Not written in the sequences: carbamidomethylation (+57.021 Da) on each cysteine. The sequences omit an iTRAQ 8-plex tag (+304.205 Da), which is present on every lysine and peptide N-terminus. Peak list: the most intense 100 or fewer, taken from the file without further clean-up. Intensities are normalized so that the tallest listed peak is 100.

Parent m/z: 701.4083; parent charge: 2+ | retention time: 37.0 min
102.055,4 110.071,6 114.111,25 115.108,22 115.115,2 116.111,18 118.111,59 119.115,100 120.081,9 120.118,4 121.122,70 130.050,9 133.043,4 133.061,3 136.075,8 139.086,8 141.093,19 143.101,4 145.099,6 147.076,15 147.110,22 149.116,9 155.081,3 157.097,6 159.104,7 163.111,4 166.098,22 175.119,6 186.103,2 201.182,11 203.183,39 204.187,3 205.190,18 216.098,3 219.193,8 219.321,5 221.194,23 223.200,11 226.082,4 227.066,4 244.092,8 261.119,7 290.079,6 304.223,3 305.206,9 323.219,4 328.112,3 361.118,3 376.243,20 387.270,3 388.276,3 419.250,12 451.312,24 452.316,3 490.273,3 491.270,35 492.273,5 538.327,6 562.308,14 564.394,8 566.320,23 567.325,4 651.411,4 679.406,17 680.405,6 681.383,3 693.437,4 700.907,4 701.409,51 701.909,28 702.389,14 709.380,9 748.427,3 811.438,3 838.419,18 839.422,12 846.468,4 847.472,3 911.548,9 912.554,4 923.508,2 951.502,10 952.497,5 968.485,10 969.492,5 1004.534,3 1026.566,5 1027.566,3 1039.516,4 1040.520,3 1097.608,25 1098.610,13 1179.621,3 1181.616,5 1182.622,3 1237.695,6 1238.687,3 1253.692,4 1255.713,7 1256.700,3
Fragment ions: imm. E at 102.055, reporter ion at 114.111, reporter ion at 115.108, reporter ion at 115.115, reporter ion at 116.111, reporter ion at 118.111, reporter ion at 119.115, reporter ion at 120.118, reporter ion at 121.122, b1 at 376.243, y1 at 451.312, y1 iso1 at 452.316, b2 at 491.270, b2 iso1 at 492.273, b3 at 562.308, y2 at 564.394, a4 at 681.383, y3 at 693.437, precursor^2+ at 701.409, precursor^2+ iso1 at 701.909, b4 at 709.380, b5 at 838.419, b5 iso1 at 839.422, y5 at 911.548, y5 iso1 at 912.554, a6 at 923.508, b6 at 951.502, b6 iso1 at 952.497, y6 at 1026.566, y6 iso1 at 1027.566
Rank 1: ADAFEIK - 0.99
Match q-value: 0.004
Protein: Putative vitelline membrane outer layer protein 1-like (C7M84_024058, A0A423U2A3)
Protein positions: 165-171
Order not fixed by the main ion series: none

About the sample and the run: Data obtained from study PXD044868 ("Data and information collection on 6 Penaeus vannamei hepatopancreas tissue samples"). Source species: Penaeus vannamei. Experimental condition: material: hepatopancreas; treatment: white spot syndrome virus infection; time: 12 h post infection. Proteins were cut into peptides with trypsin. Acquisition was done on Q Exactive HF.